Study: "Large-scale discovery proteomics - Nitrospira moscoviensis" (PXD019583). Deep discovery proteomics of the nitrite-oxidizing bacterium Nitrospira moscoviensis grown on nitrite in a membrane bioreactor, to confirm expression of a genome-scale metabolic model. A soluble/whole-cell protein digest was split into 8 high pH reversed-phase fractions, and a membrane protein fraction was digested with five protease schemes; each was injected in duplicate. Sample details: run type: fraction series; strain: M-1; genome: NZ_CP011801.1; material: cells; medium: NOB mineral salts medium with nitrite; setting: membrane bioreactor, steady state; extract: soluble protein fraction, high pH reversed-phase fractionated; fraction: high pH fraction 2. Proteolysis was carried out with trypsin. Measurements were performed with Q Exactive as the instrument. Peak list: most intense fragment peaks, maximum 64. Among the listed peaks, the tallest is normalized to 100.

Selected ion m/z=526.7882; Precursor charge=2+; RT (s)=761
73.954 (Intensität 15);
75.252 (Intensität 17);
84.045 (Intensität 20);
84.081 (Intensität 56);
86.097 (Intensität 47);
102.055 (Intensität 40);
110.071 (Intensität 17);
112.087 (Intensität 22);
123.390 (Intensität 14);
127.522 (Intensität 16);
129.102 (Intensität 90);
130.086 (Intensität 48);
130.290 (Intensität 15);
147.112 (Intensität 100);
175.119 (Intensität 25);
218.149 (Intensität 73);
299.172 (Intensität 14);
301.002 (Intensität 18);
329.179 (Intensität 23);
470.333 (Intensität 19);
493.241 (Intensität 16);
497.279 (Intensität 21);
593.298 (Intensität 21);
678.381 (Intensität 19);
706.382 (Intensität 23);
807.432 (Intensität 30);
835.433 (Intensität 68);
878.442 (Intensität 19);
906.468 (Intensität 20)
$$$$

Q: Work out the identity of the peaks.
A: y1 at 147.112 | y1-H2O at 129.102 | y2 at 218.149 | b7 at 835.433 | K-NH3 immonium at 84.081 | y1-NH3 at 130.086 | L/I immonium at 86.097 | E immonium at 102.055 | a7 at 807.432 | b6 at 706.382 | y3-H2O at 329.179 | R-NH3 immonium at 112.087 | b5 at 593.298 | b8 at 906.468 | E-H2O immonium at 84.045

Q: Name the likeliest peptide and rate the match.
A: RYATTLEAK
Posterior probability: 98%

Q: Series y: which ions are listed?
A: y1 and y2.

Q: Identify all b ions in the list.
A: b5, b6, b7 and b8.

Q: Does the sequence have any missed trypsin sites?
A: It contains 1, located after R1.